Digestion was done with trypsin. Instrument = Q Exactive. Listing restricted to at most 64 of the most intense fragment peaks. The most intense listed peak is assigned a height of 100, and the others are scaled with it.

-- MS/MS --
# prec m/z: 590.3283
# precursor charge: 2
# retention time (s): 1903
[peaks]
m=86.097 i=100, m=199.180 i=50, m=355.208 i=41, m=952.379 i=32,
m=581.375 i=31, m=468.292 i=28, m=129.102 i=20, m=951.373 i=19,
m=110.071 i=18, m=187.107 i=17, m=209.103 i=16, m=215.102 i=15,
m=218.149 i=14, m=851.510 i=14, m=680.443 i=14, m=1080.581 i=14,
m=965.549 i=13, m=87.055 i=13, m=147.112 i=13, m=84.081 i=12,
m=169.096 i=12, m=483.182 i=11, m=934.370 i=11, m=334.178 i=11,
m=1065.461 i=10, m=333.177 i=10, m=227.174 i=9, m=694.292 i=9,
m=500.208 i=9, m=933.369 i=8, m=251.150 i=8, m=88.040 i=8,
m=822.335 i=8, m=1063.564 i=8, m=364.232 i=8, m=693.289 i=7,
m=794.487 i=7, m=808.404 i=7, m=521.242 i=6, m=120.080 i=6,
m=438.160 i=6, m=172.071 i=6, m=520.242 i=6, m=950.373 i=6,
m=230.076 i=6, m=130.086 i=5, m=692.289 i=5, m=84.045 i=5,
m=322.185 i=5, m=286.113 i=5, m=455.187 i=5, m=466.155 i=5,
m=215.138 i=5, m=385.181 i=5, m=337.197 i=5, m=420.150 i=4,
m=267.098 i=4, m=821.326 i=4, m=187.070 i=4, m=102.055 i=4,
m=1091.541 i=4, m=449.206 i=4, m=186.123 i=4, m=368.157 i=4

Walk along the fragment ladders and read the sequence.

Precursor m/z 590.3283, charge 2+, neutral mass 1178.642 Da.

y series (read from the C-terminus; start 19.018, water plus a proton):
y1 147.112: +128.094 = K
y2 218.149: +71.037 = A
y3 355.208: +137.059 = H
y4 468.292: +113.084 = L/I
y5 581.375: +113.083 = L/I
y6 680.443: +99.068 = V
y7 794.487: +114.044 = N
y8 851.510: +57.023 = G
y9 965.549: +114.039 = N
y10 1080.581: +115.032 = D
The gap from the last y ion to the whole peptide (MH+) is 99.07, which corresponds to V

Series: b; read from: N-terminus; start: a proton (1.007):
b2 215.102: +214.095 = a gap that may be D + V (this step gives no order)
b 500.208: +285.106 = a stretch that the mass alone does not identify

Peptide: VDNGNVIIHAK | calculated mass: 1178.641 Da. Caveat: nothing in these steps tells L from I.

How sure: 99%
Assignments:
- Imm-K-17, 84.081
- Imm-L/I, 86.097
- Imm-N, 87.055
- Imm-D, 88.040
- Imm-H, 110.071
- y1-18, 129.102
- y1-17, 130.086
- y1, 147.112
- NG internal, 172.071
- a2, 187.107
- II-28 internal, 199.180
- HA internal, 209.103
- b2, 215.102
- y2, 218.149
- II internal, 227.174
- DN internal, 230.076
- IH internal, 251.150
- NGN internal, 286.113
- IHA internal, 322.185
- y3-18, 337.197
- y3, 355.208
- IIH internal, 364.232
- b4-18, 368.157
- NGNV internal, 385.181
- y4, 468.292
- b5-17, 483.182
- b5, 500.208
- y5, 581.375
- y6, 680.443
- y7, 794.487
- y8, 851.510
- y9, 965.549
- y10, 1080.581